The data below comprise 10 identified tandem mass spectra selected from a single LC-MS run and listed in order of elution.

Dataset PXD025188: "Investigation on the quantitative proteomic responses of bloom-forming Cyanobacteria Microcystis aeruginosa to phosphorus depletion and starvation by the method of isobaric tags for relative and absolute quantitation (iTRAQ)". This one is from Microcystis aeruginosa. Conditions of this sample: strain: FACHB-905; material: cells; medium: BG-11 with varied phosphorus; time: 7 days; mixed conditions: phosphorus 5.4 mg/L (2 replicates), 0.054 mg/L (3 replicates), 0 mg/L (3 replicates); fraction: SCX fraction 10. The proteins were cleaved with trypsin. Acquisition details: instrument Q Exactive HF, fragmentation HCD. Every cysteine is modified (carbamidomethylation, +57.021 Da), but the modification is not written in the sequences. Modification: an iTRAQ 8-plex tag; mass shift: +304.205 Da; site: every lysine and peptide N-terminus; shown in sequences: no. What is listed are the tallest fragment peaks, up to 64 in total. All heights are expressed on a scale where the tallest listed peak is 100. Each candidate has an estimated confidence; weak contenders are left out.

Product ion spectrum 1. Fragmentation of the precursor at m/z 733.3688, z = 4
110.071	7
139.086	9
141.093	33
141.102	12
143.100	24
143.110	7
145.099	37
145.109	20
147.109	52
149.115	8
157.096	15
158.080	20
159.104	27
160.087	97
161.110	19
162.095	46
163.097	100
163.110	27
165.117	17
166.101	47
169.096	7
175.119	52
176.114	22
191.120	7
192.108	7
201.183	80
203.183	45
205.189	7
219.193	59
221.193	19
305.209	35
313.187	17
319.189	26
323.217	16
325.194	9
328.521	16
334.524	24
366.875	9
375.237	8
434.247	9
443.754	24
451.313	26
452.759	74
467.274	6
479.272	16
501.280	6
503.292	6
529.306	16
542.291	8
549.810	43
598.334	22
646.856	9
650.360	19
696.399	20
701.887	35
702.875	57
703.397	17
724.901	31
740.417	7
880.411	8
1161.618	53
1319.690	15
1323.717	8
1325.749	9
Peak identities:
175.119	y1 +R
375.237	y3 +VT
503.292	y4 +Q
650.360	y5 +F
880.411	y7 +DD
452.759	b6 2+
501.280	b7 2+ +P
549.810	b8 2+ +P
598.334	b9 2+ +P
646.856	b10 2+ +P
696.399	b11 2+ +V
443.754	b6-H2O 2+
305.209	whole tag
Peptide call: GSTRPTPPPPVSQTDNNDDFQVTR - good
Mods: only the fixed ones
Elemental formula: C117[13C]7H196N37[15N]O44
Precursor error: -0.4 ppm
Bonds covered: 11 of 23
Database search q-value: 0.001
Source protein: N-acetylmuramoyl-L-alanine amidase (MAE_55580, B0JGW4)
Position in protein: 149-172

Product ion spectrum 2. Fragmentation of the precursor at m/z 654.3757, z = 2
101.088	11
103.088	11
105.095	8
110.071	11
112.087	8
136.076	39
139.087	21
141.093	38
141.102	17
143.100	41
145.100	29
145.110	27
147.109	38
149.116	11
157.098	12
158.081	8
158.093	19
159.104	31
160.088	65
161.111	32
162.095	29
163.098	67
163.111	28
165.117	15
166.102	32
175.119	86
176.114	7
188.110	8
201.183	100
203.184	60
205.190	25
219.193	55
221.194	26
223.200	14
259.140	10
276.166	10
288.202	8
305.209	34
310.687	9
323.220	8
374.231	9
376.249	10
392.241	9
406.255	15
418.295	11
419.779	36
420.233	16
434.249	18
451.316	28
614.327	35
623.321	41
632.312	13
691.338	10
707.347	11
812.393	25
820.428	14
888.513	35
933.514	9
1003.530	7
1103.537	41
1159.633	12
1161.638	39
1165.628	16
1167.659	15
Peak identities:
175.119	y1 +R
276.166	y2 +T
888.513	y8
420.233	b1 +D
707.347	b4 +GET
820.428	b5 +L
933.514	b6 +L
158.093	y1-NH3
259.140	y2-NH3
392.241	a1
112.087	immonium R-NH3
305.209	whole tag
Peptide call: DGETLLVTR - good
Mods: only the fixed ones
Elemental formula: C49[13C]7H98N15[15N]O19
Precursor error: -2.4 ppm
Bonds covered: 6 of 8
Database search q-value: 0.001
Source protein: Large ribosomal subunit protein uL6 (rplF, B0JHY9)
Position in protein: 46-54

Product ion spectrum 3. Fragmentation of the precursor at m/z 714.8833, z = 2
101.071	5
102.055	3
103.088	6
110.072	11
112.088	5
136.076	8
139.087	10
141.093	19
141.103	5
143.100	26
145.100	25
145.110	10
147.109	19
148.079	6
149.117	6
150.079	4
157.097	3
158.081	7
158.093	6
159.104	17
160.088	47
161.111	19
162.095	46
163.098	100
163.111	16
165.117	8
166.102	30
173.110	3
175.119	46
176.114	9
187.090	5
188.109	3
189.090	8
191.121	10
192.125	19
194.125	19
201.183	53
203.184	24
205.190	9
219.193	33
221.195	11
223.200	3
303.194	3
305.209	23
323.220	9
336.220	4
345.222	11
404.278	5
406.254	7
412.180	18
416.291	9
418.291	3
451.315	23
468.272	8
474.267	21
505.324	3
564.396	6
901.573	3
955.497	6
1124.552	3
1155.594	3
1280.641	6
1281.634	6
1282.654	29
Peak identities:
175.119	y1 +R
345.222	y3 +AV
474.267	y4 +E
406.254	b1 +T
505.324	b2 +V
955.497	b6
1155.594	b8 +EA
158.093	y1-NH3
102.055	immonium E
112.088	immonium R-NH3
305.209	whole tag
Peptide call: TVFTSDEAVR - good
Mods: only the fixed ones
Elemental formula: C55[13C]7H101N16[15N]O21
Precursor error: -3.0 ppm
Bonds covered: 6 of 9
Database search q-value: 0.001
Source protein: Dihydrolipoyl dehydrogenase (MAE_50450, B0JWY0)
Position in protein: 171-180

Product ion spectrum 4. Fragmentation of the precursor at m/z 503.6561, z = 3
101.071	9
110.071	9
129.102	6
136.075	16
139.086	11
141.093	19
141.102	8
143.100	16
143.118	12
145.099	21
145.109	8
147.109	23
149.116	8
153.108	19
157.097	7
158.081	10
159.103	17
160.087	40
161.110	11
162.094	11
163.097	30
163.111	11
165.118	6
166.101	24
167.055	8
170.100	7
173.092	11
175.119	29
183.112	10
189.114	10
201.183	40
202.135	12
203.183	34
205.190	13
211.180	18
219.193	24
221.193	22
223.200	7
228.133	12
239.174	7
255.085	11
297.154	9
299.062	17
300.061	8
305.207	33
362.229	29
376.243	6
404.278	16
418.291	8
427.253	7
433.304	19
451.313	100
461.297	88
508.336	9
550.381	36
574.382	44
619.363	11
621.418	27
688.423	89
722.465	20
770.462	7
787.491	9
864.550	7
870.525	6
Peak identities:
451.313	y1 +K
550.381	y2 +V
621.418	y3 +A
722.465	y4 +T
362.229	b1 +G
461.297	b2 +V
574.382	b3 +L
688.423	b4 +N
787.491	b5 +V
770.462	b5-NH3
870.525	b6-H2O
433.304	a2
305.207	whole tag
Peptide call: GVLNVTAVK - firm
Mods: only the fixed ones
Elemental formula: C54[13C]14H121N17[15N]2O18
Precursor error: -5.5 ppm
Bonds covered: 8 of 8
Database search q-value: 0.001
Source protein: Chaperonin GroEL (groEL1, B0JUI2)
Position in protein: 268-276

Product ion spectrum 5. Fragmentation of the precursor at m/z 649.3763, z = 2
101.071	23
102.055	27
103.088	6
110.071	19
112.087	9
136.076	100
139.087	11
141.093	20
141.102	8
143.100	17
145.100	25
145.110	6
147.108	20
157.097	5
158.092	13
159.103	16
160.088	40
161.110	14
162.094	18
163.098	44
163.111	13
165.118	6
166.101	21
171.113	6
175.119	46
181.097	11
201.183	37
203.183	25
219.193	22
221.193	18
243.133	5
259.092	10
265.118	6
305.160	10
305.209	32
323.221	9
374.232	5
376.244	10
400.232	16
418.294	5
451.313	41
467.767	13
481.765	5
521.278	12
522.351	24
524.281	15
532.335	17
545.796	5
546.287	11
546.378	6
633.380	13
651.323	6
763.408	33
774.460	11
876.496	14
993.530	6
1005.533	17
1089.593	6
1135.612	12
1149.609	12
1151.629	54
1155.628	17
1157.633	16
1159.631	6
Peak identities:
175.119	y1 +R
524.281	y4 +TTF
376.244	b1 +A
532.335	b3 +GV
774.460	b5 +LE
158.092	y1-NH3
305.160	y2-NH3
102.055	immonium E
112.087	immonium R-NH3
305.209	whole tag
Peptide call: AGVLETTFR - good
Mods: only the fixed ones
Elemental formula: C51[13C]7H96N15[15N]O17
Precursor error: +2.8 ppm
Bonds covered: 4 of 8
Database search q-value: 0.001
Source protein: Ketol-acid reductoisomerase (NADP(+)) (ilvC, B0JRP2)
Position in protein: 177-185

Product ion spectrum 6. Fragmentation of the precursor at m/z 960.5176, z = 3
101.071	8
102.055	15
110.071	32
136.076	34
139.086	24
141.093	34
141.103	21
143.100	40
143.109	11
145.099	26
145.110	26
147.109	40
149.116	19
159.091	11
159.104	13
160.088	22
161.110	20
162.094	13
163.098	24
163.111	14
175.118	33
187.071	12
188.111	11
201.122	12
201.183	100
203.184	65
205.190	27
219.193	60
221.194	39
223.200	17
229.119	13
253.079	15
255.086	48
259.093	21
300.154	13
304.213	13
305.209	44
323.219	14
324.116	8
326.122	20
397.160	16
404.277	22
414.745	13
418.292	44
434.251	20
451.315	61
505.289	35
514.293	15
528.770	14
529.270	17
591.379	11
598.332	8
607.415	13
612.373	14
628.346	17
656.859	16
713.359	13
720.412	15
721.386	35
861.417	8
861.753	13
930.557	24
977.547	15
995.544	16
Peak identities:
451.315	y1 +K
404.277	b1 +V
612.373	b3 +AH
514.293	b8 2+
628.346	b10 2+ +VE
656.859	b11 2+ +G
591.379	y3-H2O
720.412	y4-H2O
977.547	y7-H2O
505.289	b8-H2O 2+
102.055	immonium E
110.071	immonium H
305.209	whole tag
Peptide call: VAHSIGASVEGELGCLGSLETGK - good
Mods: only the fixed ones
Elemental formula: C109[13C]14H207N33[15N]2O41S
Precursor error: -0.4 ppm
Bonds covered: 6 of 22
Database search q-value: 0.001
Source protein: Fructose-1,6-bisphosphate aldolase (fbaA, B0JLP5)
Position in protein: 131-153

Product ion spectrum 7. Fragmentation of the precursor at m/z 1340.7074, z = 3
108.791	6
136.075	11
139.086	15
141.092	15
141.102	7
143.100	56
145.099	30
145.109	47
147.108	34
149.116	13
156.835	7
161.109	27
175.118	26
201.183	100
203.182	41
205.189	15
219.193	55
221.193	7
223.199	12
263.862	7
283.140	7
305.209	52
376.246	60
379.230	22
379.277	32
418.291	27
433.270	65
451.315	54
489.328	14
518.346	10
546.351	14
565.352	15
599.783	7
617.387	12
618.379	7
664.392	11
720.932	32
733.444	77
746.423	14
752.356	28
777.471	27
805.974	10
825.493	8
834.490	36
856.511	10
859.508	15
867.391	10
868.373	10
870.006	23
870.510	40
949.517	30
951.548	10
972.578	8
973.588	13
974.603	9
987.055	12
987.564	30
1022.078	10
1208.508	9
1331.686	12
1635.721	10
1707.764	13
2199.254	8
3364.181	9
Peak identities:
451.315	y1 +K
565.352	y2 +N
733.444	y4 +PA
834.490	y5 +T
949.517	y6 +D
433.270	b1 +Q
546.351	b2 +I
518.346	b4 2+ +GK
664.392	b6 2+ +EY
720.932	b7 2+ +L
777.471	b8 2+ +L
805.974	b9 2+ +G
870.006	b10 2+ +Q
951.548	b11 2+ +Y
987.055	b12 2+ +A
618.379	y3-H2O
283.140	internal PAN
136.075	immonium Y
305.209	whole tag
870.510	b10 2+ iso1
Peptide call: QIGKEYLLGQYACWNYFQTVDTPANK - firm
Mods: only the fixed ones
Elemental formula: C163[13C]21H279N44[15N]3O51S
Precursor error: -0.4 ppm
Bonds covered: 15 of 25
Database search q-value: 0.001
Source protein: ABC-type urea transport system substrate-binding protein (MAE_06220, B0JPD3)
Position in protein: 285-310

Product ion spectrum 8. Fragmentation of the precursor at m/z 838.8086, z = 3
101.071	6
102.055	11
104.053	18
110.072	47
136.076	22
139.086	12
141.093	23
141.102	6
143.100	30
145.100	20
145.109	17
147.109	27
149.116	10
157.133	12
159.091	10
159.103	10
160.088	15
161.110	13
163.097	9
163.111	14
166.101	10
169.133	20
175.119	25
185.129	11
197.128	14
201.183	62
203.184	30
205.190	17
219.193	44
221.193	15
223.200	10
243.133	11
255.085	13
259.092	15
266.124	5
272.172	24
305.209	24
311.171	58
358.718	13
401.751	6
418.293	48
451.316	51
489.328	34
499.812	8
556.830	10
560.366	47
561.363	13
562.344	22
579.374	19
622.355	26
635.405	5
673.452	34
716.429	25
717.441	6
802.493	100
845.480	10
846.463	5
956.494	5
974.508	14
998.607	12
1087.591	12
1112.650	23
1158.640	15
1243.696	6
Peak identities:
451.316	y1 +K
579.374	y2 +Q
716.429	y3 +H
358.718	y3 2+
845.480	y4 +E
974.508	y5 +E
1087.591	y6 +L
1158.640	y7 +A
418.293	b1 +L
489.328	b2 +A
560.366	b3 +A
673.452	b4 +L
802.493	b5 +E
998.607	b7 +PV
1112.650	b8 +N
1243.696	b9 +M
561.363	y2-H2O
562.344	y2-NH3
956.494	y5-H2O
157.133	internal AL-CO
169.133	internal PV-CO
185.129	internal AL
197.128	internal PV
243.133	internal LE
259.092	internal EE
266.124	internal HQ
311.171	internal PVN
101.071	immonium Q
102.055	immonium E
104.053	immonium M
110.072	immonium H
305.209	whole tag
Peptide call: LAALEPVNMLALEEHQK - firm
Mods: only the fixed ones
Elemental formula: C98[13C]14H188N28[15N]2O32S
Precursor error: -3.9 ppm
Bonds covered: 15 of 16
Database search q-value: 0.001
Source protein: Chromosome partition protein Smc (smc, B0JSN6)
Position in protein: 979-995

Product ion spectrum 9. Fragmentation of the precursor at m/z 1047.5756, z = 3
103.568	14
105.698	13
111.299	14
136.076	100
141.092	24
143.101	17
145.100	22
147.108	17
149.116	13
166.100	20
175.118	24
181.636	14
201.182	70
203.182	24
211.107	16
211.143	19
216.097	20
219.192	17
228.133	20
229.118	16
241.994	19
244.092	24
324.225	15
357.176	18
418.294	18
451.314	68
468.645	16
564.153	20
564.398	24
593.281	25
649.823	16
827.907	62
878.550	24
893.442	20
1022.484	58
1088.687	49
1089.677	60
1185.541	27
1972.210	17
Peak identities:
451.314	y1 +K
564.398	y2 +L
878.550	y5 +SQV
1088.687	y7 +PI
893.442	b5
1022.484	b6 +E
1185.541	b7 +Y
324.225	internal LPI
357.176	internal INE
136.076	immonium Y
Peptide call: ETETQEYLINEVEGLPISQVLK - good
Mods: only the fixed ones
Elemental formula: C126[13C]14H230N32[15N]2O46
Precursor error: -2.0 ppm
Bonds covered: 7 of 21
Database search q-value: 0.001
Source protein: Uncharacterized protein (MAE_59990, B0JJW7)
Position in protein: 111-132

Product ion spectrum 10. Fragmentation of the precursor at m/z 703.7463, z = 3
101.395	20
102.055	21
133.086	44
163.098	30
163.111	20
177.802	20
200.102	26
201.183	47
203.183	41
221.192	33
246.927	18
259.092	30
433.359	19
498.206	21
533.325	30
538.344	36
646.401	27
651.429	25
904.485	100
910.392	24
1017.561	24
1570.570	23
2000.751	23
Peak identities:
538.344	y2 +SK
651.429	y3 +L
533.325	b2 +DL
646.401	b3 +L
904.485	b5 +EE
1017.561	b6 +I
102.055	immonium E
Peptide call: DLLEEIAQEILSK - firm
Mods: only the fixed ones
Elemental formula: C80[13C]14H161N21[15N]2O30
Precursor error: -0.9 ppm
Bonds covered: 6 of 12
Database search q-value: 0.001
Source protein: ATP-dependent zinc metalloprotease FtsH (ftsH, B0JL29)
Position in protein: 588-600